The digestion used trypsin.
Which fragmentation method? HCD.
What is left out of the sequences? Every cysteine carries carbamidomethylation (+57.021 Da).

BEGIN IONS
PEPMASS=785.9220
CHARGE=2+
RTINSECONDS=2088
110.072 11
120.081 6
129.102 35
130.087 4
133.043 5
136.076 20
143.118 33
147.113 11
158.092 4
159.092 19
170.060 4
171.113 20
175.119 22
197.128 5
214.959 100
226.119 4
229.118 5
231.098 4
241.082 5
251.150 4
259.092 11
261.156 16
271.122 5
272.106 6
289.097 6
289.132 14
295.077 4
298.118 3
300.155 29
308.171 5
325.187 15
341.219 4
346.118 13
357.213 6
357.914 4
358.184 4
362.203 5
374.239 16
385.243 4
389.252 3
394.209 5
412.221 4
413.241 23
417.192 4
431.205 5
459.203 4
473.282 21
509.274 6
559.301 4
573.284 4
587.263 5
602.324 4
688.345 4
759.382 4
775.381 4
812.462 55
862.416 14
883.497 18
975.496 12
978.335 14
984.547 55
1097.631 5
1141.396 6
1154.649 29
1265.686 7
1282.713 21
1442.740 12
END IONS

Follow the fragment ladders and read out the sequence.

The precursor appears at m/z 785.9220 with charge 2+; its neutral mass is 1569.829 Da.

y ions in order from the C-terminus, measured from water plus a proton (19.018):
y1 175.119: +156.101 = R
y? 473.282: +298.163 = residues not identified by this step
y? 602.324: +129.042 = E
y? 812.462: +210.138 = a gap (could be L/I + P, in either order)
y? 883.497: +71.035 = A
y? 984.547: +101.050 = T
y? 1097.631: +113.084 = L/I
y? 1154.649: +57.018 = G
y? 1282.713: +128.064 = Q
y? 1442.740: +160.027 = C(+57.02)
Taking the last y ion from MH+ leaves 128.10 = K

b series | from N-terminus | start H+ (1.007):
b2 289.132: +288.125 = a gap (could be C(+57.02) + K, in either order)
b3 417.192: +128.060 = Q
b? 688.345: +271.153 = residues not identified by this step
b? 759.382: +71.037 = A

The steps fix KCQGLTA<gap 210.138>E<gap 298.163>R, where a mass stands for residues that they leave open. Each L may be isoleucine.

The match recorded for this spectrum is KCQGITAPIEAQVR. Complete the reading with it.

210.138 = PI (calculated 210.137)
298.163 = AQV (calculated 298.164)
Peptide mass: 1569.830 Da (calculated).

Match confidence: very strong
Fragment ions: 984.547 -> y9, 812.462 -> y7, 1154.649 -> y11, 175.119 -> y1, 1282.713 -> y12, 473.282 -> y4, 883.497 -> y8, 289.132 -> b2, 346.118 -> internal CQG, 1442.740 -> y13, 1265.686 -> y12-NH3, 272.106 -> b2-NH3, 1097.631 -> y10, 133.043 -> Imm-C(cam), 271.122 -> b2-H2O, 459.203 -> internal CQGI, 602.324 -> y5, 688.345 -> b6, 417.192 -> b3, 759.382 -> b7, 158.092 -> y1-NH3